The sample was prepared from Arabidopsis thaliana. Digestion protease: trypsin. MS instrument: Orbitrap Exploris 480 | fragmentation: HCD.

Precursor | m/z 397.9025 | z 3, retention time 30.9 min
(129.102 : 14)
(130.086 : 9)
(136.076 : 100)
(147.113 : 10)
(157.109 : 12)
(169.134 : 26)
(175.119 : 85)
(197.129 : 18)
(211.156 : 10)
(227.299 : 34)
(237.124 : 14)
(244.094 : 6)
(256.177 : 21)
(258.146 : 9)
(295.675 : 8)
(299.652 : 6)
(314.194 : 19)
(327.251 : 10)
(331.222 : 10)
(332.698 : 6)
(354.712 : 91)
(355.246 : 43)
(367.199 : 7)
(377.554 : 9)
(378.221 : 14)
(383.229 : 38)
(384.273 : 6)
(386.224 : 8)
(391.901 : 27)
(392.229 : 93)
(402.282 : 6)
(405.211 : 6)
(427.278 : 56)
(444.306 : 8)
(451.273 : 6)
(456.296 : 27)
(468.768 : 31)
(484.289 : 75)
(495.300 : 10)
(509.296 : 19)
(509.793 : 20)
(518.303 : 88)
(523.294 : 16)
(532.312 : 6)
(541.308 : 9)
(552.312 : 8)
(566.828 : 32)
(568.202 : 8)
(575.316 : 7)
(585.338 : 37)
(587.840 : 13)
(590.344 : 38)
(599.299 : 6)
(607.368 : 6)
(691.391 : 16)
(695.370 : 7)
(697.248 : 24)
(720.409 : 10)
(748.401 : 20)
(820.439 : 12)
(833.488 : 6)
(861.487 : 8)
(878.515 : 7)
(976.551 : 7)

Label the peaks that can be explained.
175.119: y1 +R
331.222: y2 +R
444.306: y3 +I
607.368: y4 +Y
354.712: y5^2+ +T
468.768: y7^2+ +VE
518.303: y8^2+ +V
256.177: b2 +RV
355.246: b3 +V
484.289: b4 +E
585.338: b5 +T
748.401: b6 +Y
861.487: b7 +I
509.296: b8^2+ +R
157.109: y1-H2O
314.194: y2-NH3
427.278: y3-NH3
590.344: y4-NH3
295.675: y4-NH3^2+
691.391: y5-NH3
820.439: y6-NH3
509.793: y8-NH3^2+
327.251: a3
456.296: a4
720.409: a6
833.488: a7
391.901: p-H2O^3+
392.229: p-NH3^3+
136.076: Imm-Y

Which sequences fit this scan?
1. RVVETYIRR, probability 99%

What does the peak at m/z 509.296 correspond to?
The signal at m/z 509.296 is annotated b8^2+: the first 8 residues (RVVETYIR), charge 2+.